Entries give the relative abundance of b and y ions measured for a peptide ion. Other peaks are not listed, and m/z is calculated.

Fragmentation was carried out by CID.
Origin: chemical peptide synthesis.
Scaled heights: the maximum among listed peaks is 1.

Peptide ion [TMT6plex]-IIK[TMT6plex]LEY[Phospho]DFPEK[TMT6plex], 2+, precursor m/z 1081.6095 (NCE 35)
	343.254;0.03 b(1)
	376.276;0.28 y(1)
	456.338;0.03 b(2)
	505.318;0.04 y(2)
	602.371;0.24 y(3)
	707.393;0.04 b(7)(2+)
	749.440;1.00 y(4)
	780.928;0.03 b(8)(2+)
	813.596;0.23 b(3)
	829.454;0.04 b(9)(2+)
	853.944;0.09 y(9)(2+)
	864.466;0.05 y(5)
	910.486;0.16 y(10)(2+)
	926.680;0.16 b(4)
	1055.723;0.25 b(5)
	1107.496;0.08 y(6)
	1236.539;0.04 y(7)
	1298.753;0.06 b(6)
	1349.623;0.18 y(8)
	1413.780;0.91 b(7)
	1560.848;0.21 b(8)
	1706.881;0.07 y(9)
	1786.943;0.11 b(10)
	1819.965;0.03 y(10)

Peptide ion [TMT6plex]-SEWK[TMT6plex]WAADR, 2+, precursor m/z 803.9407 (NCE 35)
	317.202;0.05 b(1)
	432.220;0.02 y(4)
	446.245;0.12 b(2)
	488.282;0.02 y(6)(2+)
	581.322;0.16 y(7)(2+)
	588.334;0.09 b(5)(2+)
	618.299;0.07 y(5)
	623.853;0.16 b(6)(2+)
	632.324;0.05 b(3)
	645.843;0.07 y(8)(2+)
	659.371;0.05 b(7)(2+)
	716.885;1.00 b(8)(2+)
	975.557;0.02 y(6)
	989.582;0.07 b(4)
	1161.637;0.12 y(7)
	1175.661;0.05 b(5)
	1246.698;0.05 b(6)
	1290.679;0.05 y(8)
	1317.736;0.05 b(7)
	1432.763;0.60 b(8)

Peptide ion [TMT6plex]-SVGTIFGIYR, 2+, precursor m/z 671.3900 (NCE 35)
	317.202;0.38 b(1)
	338.182;0.08 y(2)
	416.271;0.27 b(2)
	451.266;0.03 y(3)
	473.292;0.15 b(3)
	508.288;0.15 y(4)
	574.340;0.36 b(4)
	655.356;0.25 y(5)
	687.424;0.54 b(5)
	768.440;0.18 y(6)
	834.492;0.32 b(6)
	869.488;0.16 y(7)
	891.514;1.00 b(7)
	926.509;0.86 y(8)
	1004.598;0.89 b(8)
	1025.578;0.54 y(9)
	1167.661;0.42 b(9)

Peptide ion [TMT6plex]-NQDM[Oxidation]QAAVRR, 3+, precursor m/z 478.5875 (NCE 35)
	175.119;0.12 y(1)
	424.232;1.00 y(7)(2+)
	472.272;0.38 b(2)
	587.299;0.75 b(3)
	630.322;0.25 b(9)(2+)

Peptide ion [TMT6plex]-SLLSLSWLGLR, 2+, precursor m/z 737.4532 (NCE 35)
	288.203;0.05 y(2)
	317.202;0.43 b(1)
	345.224;0.08 y(3)
	430.286;0.54 b(2)
	458.309;0.12 y(4)
	543.370;0.60 b(3)
	579.356;0.03 y(10)(2+)
	630.402;0.55 b(4)
	644.388;0.29 y(5)
	731.420;0.17 y(6)
	743.486;0.24 b(5)
	830.518;0.74 b(6)
	844.504;0.34 y(7)
	931.536;1.00 y(8)
	1016.598;0.31 b(7)
	1044.620;0.64 y(9)
	1129.682;0.30 b(8)
	1157.704;0.44 y(10)
	1186.703;0.27 b(9)
	1299.787;0.22 b(10)

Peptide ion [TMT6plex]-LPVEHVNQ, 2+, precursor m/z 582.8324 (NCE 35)
	261.119;0.12 y(2)
	343.254;0.10 b(1)
	360.188;0.03 y(3)
	403.242;0.81 b(5)(2+)
	440.307;0.01 b(2)
	452.776;0.44 b(6)(2+)
	497.247;0.07 y(4)
	509.798;1.00 b(7)(2+)
	539.375;0.08 b(3)
	626.289;0.02 y(5)
	668.418;0.24 b(4)
	805.477;0.25 b(5)
	822.410;0.08 y(7)
	904.545;0.33 b(6)
	1018.588;0.01 b(7)

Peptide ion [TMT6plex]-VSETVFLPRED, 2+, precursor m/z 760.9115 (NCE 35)
	329.239;0.28 b(1)
	388.701;0.03 y(6)(2+)
	416.271;0.12 b(2)
	419.188;0.02 y(3)
	516.241;0.44 y(4)
	545.313;0.36 b(3)
	629.325;0.69 y(5)
	646.361;0.33 b(4)
	694.393;0.97 b(10)(2+)
	745.429;0.44 b(5)
	776.394;0.30 y(6)
	875.462;0.17 y(7)
	892.498;1.00 b(6)
	976.510;0.47 y(8)
	1005.582;0.87 b(7)
	1102.635;0.02 b(8)
	1105.552;0.12 y(9)
	1192.584;0.69 y(10)

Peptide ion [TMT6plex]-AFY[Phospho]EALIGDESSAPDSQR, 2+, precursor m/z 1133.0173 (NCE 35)
	390.210;0.33 y(3)
	448.276;0.08 b(2)
	488.720;0.01 y(9)(2+)
	505.237;0.03 y(4)
	602.289;0.33 y(5)
	673.326;0.18 y(6)
	691.305;0.09 b(3)
	760.358;0.12 y(7)
	820.348;0.24 b(4)
	847.390;0.33 y(8)
	891.385;0.35 b(5)
	909.383;0.02 y(16)(2+)
	976.433;1.00 y(9)
	1004.469;0.67 b(6)
	1091.460;0.17 y(10)
	1117.553;0.64 b(7)
	1148.481;0.82 y(11)
	1174.575;0.11 b(8)
	1261.566;0.38 y(12)
	1289.602;0.77 b(9)
	1374.650;0.18 y(13)
	1418.644;0.23 b(10)
	1445.687;0.18 y(14)
	1505.676;0.04 b(11)
	1574.729;0.10 y(15)
	1592.708;0.01 b(12)
	1663.745;0.08 b(13)
	1817.759;0.03 y(16)
	1875.825;0.26 b(15)
	1964.827;0.06 y(17)

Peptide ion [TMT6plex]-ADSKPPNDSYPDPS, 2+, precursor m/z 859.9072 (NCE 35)
	318.130;0.01 y(3)
	415.182;0.38 y(4)
	416.234;0.07 b(2)
	470.258;0.02 b(7)(2+)
	571.288;0.03 b(9)(2+)
	578.246;0.07 y(5)
	608.778;0.04 y(11)(2+)
	631.361;0.59 b(4)
	652.820;0.49 b(10)(2+)
	665.278;0.03 y(6)
	701.346;0.08 b(11)(2+)
	709.807;0.20 y(13)(2+)
	728.414;0.04 b(5)
	758.859;0.78 b(12)(2+)
	780.305;0.06 y(7)
	807.386;0.27 b(13)(2+)
	825.467;0.04 b(6)
	894.348;0.08 y(8)
	939.510;0.05 b(7)
	991.400;0.02 y(9)
	1054.537;0.14 b(8)
	1088.453;0.44 y(10)
	1141.569;0.10 b(9)
	1303.580;0.05 y(12)
	1304.632;1.00 b(10)
	1401.685;0.02 b(11)
	1516.712;0.12 b(12)

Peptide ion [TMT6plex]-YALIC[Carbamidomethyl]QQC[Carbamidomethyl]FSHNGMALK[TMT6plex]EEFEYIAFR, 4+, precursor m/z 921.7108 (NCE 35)
	322.187;0.02 y(2)
	393.234;0.12 b(1)
	399.711;0.05 y(6)(2+)
	464.271;0.17 b(2)
	473.245;0.22 y(7)(2+)
	506.309;0.07 y(4)
	520.947;0.02 y(10)(3+)
	537.766;0.02 y(8)(2+)
	558.642;0.03 y(11)(3+)
	577.355;0.39 b(3)
	582.321;0.03 y(12)(3+)
	602.288;0.07 y(9)(2+)
	626.001;0.07 y(13)(3+)
	645.008;0.03 y(14)(3+)
	669.372;0.20 y(5)
	683.022;0.03 y(15)(3+)
	690.439;0.59 b(4)
	728.708;0.24 y(16)(3+)
	757.719;0.15 y(17)(3+)
	780.917;0.19 y(10)(2+)
	798.414;0.14 y(6)
	806.742;0.17 y(18)(3+)
	819.392;0.17 b(11)(2+)
	827.758;0.29 b(17)(3+)
	837.459;0.29 y(11)(2+)
	850.469;0.41 b(5)
	860.086;0.25 y(19)(3+)
	870.773;0.22 b(18)(3+)
	872.977;0.27 y(12)(2+)
	876.413;0.47 b(12)(2+)
	902.772;0.46 y(20)(3+)
	904.924;0.25 b(13)(2+)
	913.787;0.14 b(19)(3+)
	938.497;0.19 y(13)(2+)
	945.483;0.24 y(7)
	962.810;0.05 b(20)(3+)
	967.008;0.51 y(14)(2+)
	970.444;0.15 b(14)(2+)
	978.528;0.25 b(6)
	998.801;0.27 y(22)(3+)
	1005.963;0.41 b(15)(2+)
	1024.030;1.00 y(15)(2+)
	1036.496;0.22 y(23)(3+)
	1060.178;0.31 b(22)(3+)
	1062.505;0.14 b(16)(2+)
	1074.191;0.05 y(24)(3+)
	1074.526;0.25 y(8)
	1092.559;0.69 y(16)(2+)
	1097.873;0.32 y(25)(3+)
	1106.587;0.24 b(7)
	1121.552;0.29 b(24)(3+)
	1136.075;0.75 y(17)(2+)
	1170.575;0.32 b(25)(3+)
	1203.568;0.12 y(9)
	1209.609;0.56 y(18)(2+)
	1241.134;0.05 b(17)(2+)
	1266.617;0.15 b(8)
	1289.625;0.37 y(19)(2+)
	1305.655;0.05 b(18)(2+)
	1353.654;0.12 y(20)(2+)
	1413.686;0.10 b(9)
	1417.683;0.07 y(21)(2+)
	1497.699;0.08 y(22)(2+)
	1500.718;0.10 b(10)
	1560.826;0.03 y(10)
	1744.947;0.02 y(12)